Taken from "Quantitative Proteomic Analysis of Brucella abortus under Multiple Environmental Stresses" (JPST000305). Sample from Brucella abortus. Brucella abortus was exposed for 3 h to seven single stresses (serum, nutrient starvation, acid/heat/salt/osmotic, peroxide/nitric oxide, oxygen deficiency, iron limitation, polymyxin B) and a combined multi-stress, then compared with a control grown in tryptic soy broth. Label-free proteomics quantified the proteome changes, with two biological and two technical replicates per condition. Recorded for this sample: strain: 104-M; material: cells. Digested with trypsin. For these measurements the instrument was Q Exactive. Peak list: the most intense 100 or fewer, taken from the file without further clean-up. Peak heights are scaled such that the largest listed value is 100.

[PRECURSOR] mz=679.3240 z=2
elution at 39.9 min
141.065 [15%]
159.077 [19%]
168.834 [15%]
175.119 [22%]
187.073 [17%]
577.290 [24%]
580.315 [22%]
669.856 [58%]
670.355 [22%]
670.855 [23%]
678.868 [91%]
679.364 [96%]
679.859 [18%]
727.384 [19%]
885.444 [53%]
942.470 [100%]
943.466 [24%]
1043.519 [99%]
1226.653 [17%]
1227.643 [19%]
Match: GEQTGGTFYIER
How sure: almost certain
Molecular formula: C59H88N16O21 | Calculated mass: 1356.6310 Da | Matched intensity: 52% | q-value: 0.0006 | Source protein: Outer membrane lipoprotein carrier protein LolA (BruAb1_1978, Q57AQ2) | Position in protein: 81-92 | Protein's organism: Brucella abortus | Neutral mass: 1356.633 Da
Labelled peaks: 159.077 (a2) | 175.119 (y1) | 187.073 (b2) | 577.290 (y10-H2O(2+)) | 580.315 (y4) | 727.384 (y5) | 885.444 (y7) | 942.470 (y8) | 943.466 (y8 isotope) | 1043.519 (y9)